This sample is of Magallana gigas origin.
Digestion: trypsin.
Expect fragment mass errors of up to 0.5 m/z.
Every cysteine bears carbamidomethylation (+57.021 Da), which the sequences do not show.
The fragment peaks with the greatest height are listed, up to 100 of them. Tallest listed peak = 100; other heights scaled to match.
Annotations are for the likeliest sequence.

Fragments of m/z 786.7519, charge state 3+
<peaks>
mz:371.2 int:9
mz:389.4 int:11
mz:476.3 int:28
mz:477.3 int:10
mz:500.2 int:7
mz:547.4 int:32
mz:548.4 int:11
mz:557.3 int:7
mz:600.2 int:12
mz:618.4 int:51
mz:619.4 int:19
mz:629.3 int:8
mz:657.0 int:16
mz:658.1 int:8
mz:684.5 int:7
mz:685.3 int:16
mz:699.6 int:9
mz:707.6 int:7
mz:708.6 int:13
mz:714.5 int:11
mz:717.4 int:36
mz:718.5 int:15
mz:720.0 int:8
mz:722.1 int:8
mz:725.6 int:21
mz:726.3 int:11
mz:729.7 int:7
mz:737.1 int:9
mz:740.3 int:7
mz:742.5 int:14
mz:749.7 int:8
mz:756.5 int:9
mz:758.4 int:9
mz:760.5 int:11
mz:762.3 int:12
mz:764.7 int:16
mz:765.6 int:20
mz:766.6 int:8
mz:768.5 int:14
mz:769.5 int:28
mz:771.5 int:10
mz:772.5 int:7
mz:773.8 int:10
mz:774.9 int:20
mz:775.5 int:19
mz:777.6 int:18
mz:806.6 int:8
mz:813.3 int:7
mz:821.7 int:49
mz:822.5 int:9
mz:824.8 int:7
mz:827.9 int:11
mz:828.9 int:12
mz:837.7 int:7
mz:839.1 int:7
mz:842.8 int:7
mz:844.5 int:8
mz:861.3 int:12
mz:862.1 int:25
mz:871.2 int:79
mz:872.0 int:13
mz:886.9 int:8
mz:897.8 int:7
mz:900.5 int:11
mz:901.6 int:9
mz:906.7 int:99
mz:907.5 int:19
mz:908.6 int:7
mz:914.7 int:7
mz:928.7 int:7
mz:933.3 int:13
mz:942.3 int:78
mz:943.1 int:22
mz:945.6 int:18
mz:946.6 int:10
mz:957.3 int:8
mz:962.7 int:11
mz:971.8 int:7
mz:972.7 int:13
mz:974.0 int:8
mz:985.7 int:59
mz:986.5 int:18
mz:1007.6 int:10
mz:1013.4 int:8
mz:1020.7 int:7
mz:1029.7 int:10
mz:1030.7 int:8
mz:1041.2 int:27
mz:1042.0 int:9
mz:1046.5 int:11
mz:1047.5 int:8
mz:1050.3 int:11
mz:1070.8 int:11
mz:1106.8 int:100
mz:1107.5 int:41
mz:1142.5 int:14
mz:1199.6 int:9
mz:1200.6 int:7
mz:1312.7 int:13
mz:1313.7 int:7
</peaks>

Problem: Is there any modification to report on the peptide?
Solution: No.

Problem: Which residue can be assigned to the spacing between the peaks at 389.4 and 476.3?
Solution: With a residue mass of 87.0, serine (S) matches the gap of 86.9.

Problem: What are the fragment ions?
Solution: 1106.8 -> b22^2, 906.7 -> b18^2, 871.2 -> b17^2, 942.3 -> b19^2, 985.7 -> b20^2, 618.4 -> y6, 821.7 -> b16^2, 717.4 -> y7, 547.4 -> y5, 476.3 -> y4, 1041.2 -> b21-H2O^2, 862.1 -> b17-H2O^2, 619.4 -> y6+i, 945.6 -> y9, 657.0 -> b13^2, 685.3 -> b7, 718.5 -> y7+i, 1312.7 -> b13, 548.4 -> y5+i, 1046.5 -> y10, 1050.3 -> b21^2, 900.5 -> b9, 389.4 -> y3, 477.3 -> y4+i, 946.6 -> y9+i, 1199.6 -> b12, 371.2 -> y3-H2O, 1047.5 -> y10+i, 1200.6 -> b12+i, 707.6 -> b14^2, 1313.7 -> b13+i, 837.7 -> y16^2, 557.3 -> b6

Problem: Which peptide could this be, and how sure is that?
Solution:
1. SLAGDLQSQLEGLTDLVAASEIK (almost certain)

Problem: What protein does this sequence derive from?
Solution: Uncharacterized protein (A0A8W8IPR7), residues 222 to 244 (not unique: other genes encoding it, 3).

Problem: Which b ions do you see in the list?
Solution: b6, b7, b9, b12, b13, b14, b16, b17, b18, b19, b20, b21 and b22.

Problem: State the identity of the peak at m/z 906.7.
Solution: The peak at m/z 906.7 comes from b18^2, that is, the first 18 residues (SLAGDLQSQLEGLTDLVA), charge 2+.